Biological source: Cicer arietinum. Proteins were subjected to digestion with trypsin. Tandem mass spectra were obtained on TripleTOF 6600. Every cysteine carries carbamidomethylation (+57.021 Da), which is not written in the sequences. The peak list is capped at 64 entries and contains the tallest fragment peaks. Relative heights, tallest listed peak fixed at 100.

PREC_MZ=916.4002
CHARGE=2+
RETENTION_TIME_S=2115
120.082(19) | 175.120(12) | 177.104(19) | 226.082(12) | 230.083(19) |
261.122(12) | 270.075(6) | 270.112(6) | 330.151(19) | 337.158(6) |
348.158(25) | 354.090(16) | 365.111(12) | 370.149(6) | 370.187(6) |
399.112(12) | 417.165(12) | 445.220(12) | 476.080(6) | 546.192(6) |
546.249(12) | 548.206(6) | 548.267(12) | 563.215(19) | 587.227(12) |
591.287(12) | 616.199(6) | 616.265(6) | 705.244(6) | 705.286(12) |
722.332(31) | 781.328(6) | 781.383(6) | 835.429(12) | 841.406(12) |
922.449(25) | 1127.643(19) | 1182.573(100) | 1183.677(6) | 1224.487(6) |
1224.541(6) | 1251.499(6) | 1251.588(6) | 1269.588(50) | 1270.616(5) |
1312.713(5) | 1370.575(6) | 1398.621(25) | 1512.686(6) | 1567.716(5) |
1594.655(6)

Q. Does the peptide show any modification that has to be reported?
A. Nope.

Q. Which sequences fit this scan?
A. GFDNESPYSIMFGPDR
Confidence: secure

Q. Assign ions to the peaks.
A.
120.082,imm F
175.120,y1
177.104,a2
261.122,int(PY)
270.112,int(GPD)
348.158,int(SPY)
546.192,b5-NH3
563.215,b5
591.287,y5
722.332,y6
835.429,y7
922.449,y8
1182.573,y10
1224.487,b11-NH3
1251.588,y11-H2O
1269.588,y11
1370.575,b12-H2O
1398.621,y12
1512.686,y13